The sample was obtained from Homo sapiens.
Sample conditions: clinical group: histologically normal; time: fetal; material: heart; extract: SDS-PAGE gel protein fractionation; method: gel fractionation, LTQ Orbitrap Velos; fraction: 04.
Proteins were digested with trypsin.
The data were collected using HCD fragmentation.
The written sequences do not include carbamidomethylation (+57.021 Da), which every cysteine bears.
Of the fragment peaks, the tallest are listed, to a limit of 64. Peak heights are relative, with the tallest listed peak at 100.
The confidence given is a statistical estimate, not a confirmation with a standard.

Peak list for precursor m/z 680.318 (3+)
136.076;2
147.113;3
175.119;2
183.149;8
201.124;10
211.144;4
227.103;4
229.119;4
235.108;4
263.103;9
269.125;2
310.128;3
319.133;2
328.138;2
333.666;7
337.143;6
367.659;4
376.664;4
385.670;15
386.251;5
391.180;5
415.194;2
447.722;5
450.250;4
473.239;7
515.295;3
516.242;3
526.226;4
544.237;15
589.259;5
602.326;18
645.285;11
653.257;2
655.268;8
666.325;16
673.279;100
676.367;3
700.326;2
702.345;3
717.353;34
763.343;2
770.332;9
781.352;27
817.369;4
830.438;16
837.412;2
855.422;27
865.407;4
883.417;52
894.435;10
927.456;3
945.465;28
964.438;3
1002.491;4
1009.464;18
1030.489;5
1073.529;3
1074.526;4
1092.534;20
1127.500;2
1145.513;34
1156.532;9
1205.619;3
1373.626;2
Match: EREEEPLFDIDSEM(+15.99)RK 99%
Modified residues: oxidation on M14
Molecular formula: C85H135N23O33S
Share of listed intensity explained: 93%
Backbone bonds with an ion: 11 of 15
From protein: Titin (TTN, Q8WZ42)
Organism: Homo sapiens
Observed mass: 2037.932 Da
Order not shown by the fragments: E1-E3, S12-E13, M14-R15
Peak identities:
y1	147.11
internal PL-CO	183.15
internal DI-CO	201.12
internal PL	211.14
internal EP	227.10
internal DI	229.12
internal FD-CO	235.11
internal FD	263.10
b2-NH3	269.13
b5-H2O++	328.14
y5++	333.67
b5++	337.14
b6-H2O++	376.66
b6++	385.67
y3-CH4SO	386.25
y6++	391.18
b3	415.19
y7++	447.72
y3	450.25
internal PLFD	473.24
y4-CH4SO	515.30
a4	516.24
b4-H2O	526.23
b4	544.24
y5-CH4SO	602.33
a5	645.29
b5-H2O	655.27
y5	666.33
b5	673.28
y6-CH4SO	717.35
y6-H2O	763.34
b6	770.33
y6	781.35
y7-CH4SO	830.44
a7	855.42
b7-H2O	865.41
b7	883.42
y7	894.44
y8-CH4SO	945.47
a8	1002.49
y8	1009.46
b8	1030.49
y9-CH4SO	1092.53
b9-H2O	1127.50
b9	1145.51
y9	1156.53
y10-CH4SO	1205.62
b11	1373.63